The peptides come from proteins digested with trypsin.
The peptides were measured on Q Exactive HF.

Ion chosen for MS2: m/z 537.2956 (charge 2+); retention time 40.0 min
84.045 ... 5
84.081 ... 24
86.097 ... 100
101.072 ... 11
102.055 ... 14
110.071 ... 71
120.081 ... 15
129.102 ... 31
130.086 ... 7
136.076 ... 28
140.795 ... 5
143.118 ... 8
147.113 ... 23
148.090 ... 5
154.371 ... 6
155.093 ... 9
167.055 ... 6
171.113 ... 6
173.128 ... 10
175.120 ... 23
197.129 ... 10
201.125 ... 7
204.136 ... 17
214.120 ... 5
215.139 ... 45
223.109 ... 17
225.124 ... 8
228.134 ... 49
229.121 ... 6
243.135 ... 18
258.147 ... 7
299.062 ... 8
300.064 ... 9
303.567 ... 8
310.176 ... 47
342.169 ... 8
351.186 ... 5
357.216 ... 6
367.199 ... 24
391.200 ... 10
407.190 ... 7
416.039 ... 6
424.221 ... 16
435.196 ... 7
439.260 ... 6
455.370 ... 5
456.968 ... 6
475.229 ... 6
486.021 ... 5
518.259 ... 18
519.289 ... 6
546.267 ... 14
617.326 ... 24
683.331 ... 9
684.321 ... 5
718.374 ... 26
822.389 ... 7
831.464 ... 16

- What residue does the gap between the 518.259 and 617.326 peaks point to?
  Peak-to-peak difference 99.067; matches valine (V), residue mass 99.068.

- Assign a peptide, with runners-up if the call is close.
  ELLTVENQK
Chance of being right: 99%
Close rivals: none found

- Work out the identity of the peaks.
  84.045 (Imm-E-18); 84.081 (Imm-K-17); 86.097 (Imm-L/I); 101.072 (Imm-Q); 102.055 (a1); 129.102 (y1-18); 130.086 (y1-17); 147.113 (y1); 215.139 (a2); 225.124 (b2-18); 243.135 (b2); 258.147 (y2-17); 439.260 (b4-18); 518.259 (y4); 617.326 (y5); 718.374 (y6); 831.464 (y7)

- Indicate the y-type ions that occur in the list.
  y1, y4, y5, y6 and y7.